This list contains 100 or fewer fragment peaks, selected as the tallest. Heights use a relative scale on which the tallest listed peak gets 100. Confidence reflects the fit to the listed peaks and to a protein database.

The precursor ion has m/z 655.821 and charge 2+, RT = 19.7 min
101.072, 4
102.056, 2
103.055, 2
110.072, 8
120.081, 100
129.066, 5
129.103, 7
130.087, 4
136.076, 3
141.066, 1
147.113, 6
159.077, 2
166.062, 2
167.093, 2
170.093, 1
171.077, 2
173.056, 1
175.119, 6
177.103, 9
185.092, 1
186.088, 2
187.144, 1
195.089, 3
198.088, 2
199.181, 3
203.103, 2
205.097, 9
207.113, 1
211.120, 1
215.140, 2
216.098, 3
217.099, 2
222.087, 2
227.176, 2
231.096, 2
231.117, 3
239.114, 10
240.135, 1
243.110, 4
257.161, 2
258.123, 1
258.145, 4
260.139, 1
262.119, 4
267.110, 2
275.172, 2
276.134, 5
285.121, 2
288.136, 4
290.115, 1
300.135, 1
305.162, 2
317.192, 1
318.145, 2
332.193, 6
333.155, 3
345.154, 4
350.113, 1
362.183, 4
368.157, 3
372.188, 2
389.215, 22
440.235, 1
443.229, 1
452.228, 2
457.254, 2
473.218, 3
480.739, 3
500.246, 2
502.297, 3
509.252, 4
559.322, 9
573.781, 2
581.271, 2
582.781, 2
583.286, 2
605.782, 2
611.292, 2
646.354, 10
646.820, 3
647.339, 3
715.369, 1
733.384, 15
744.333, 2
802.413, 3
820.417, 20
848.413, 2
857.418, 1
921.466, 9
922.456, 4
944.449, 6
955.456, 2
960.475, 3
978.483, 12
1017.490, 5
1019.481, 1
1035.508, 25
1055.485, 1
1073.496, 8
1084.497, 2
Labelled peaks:
y1: 147.113
y2: 275.172
y3: 332.193
y4: 389.215
y5: 502.297
y6: 559.322
y7: 646.354
y8: 733.384
y9: 820.417
y10: 921.466
y11: 978.483
y12: 1035.508
b2: 129.066
b3: 276.134
b4: 333.155
y1-18: 129.103
y1-17: 130.087
y2-18: 257.161
y2-17: 258.145
y4-17: 372.188
y8-18: 715.369
y9-18: 802.413
y10-18^2: 452.228
y11-18: 960.475
y11-18^2: 480.739
y12-18: 1017.490
y12-18^2: 509.252
y13-18^2: 582.781
y14-18^2: 611.292
b3-18: 258.123
b6-18: 473.218
a2: 101.072
a4: 305.162
parent-18^2: 646.820
internal-GT-18: 141.066
internal-GT: 159.077
internal-GF-28: 177.103
internal-GQ: 186.088
internal-GGT-18: 198.088
internal-GF: 205.097
internal-GGT: 216.098
internal-GGQ: 243.110
internal-GFG: 262.119
immonium F: 120.081
y13-18^2+i: 583.286
Shortlist:
- AGFGGTSSSGIGGQK | 99%
Modified residues: none; Calculated monoisotopic mass: 1309.6262 Da; Bond coverage: 13 of 14; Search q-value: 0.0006; Measured neutral mass: 1309.627 Da

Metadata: The enzyme used for digestion was trypsin. MS2 fragmentation method: HCD.